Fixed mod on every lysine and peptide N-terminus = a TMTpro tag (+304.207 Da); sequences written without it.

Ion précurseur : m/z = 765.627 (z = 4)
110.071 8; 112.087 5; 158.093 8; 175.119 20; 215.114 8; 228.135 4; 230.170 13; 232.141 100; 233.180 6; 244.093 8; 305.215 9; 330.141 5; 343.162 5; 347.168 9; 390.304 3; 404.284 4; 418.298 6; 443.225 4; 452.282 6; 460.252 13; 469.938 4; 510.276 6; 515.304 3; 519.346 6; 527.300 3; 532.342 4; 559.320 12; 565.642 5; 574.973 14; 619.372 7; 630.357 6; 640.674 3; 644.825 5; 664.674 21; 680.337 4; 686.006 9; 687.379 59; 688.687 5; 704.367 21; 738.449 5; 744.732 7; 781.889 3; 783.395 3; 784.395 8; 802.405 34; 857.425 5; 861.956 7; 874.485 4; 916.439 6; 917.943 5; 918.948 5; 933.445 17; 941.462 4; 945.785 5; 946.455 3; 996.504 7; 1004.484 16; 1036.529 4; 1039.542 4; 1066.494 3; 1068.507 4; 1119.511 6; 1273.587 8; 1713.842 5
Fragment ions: 175.119 = y1+; 232.141 = y2+; 347.168 = y3+; 460.252 = y4+; 559.320 = y5+; 630.357 = y6+; 687.379 = y7+; 802.405 = y8+; 933.445 = y9+; 1004.484 = y10+; 1119.511 = y11+; 452.282 = b1+; 704.367 = b3+; 469.938 = b6+++; 861.956 = b9++; 574.973 = b9+++; 686.006 = b12+++; 158.093 = y1-NH3+; 215.114 = y2-NH3+; 330.141 = y3-NH3+; 443.225 = y4-NH3+; 784.395 = y8-H2O+; 1273.587 = y13-CH4SO+; 228.135 = internal GAV; 244.093 = internal DGA; 343.162 = internal DGAV; 110.071 = imm H; 112.087 = imm R-NH3; 305.215 = whole tag
Call: FHDKRDAEDAM(ox)DAMDGAVLDGR
Match confidence: firm, 99%
Molecular formula: C115[13C]14H205N33[15N]4O44S2; Calculated monoisotopic mass: 3058.4734 Da; Intensity explained: 70%; Bonds covered: 15 of 21; From protein: Serine/arginine-rich splicing factor 2 (SRSF2, Q01130); Species: Homo sapiens; Residues whose order the peaks leave open: H2-D3, K4-D6, A7-D9, A10-M11

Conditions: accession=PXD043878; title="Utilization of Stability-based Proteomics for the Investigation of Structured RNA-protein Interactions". Organism(s): Homo sapiens. Sample conditions: strain: LNCaP; material: nuclear lysate. Protein digestion was performed with trypsin. Run on Orbitrap Exploris 480, fragmented with HCD.